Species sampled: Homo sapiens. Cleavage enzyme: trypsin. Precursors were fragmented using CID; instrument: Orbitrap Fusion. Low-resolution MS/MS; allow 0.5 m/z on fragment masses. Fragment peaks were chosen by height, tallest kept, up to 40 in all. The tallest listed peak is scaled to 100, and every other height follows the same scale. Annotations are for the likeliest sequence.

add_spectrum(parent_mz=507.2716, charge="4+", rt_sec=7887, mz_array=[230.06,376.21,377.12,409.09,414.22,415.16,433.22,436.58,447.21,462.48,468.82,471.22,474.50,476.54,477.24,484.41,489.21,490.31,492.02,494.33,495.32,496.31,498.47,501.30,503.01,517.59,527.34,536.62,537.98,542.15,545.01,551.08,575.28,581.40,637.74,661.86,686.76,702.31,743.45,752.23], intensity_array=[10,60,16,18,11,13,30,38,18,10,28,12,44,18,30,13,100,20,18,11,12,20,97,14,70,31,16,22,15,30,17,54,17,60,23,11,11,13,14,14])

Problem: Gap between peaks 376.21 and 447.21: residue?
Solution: The step is 71.00; alanine (A) has residue mass 71.04 and matches it.

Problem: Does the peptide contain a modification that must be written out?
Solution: Yes. Modification list: a TMT 6/10/11-plex tag on K16.

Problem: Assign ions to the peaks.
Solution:
ion	m/z
y1	376.21
y1 iso1	377.12
b8²⁺	433.22
y2	447.21
b9²⁺	477.24
b5	494.33
precursor-H2O⁴⁺	503.01
y7²⁺	537.98
y3	575.28
y8²⁺	581.40
y9²⁺	637.74
b12²⁺	661.86
y10²⁺	702.31
b7	752.23

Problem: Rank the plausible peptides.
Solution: HATALEELSEQLEQAK[TMT6plex], confident, 99%

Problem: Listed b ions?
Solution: b5, b7, b8, b9 and b12.

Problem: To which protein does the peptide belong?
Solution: Myosin-10 (MYH10, P35580), residues 1201 to 1216.

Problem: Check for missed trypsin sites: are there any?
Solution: None.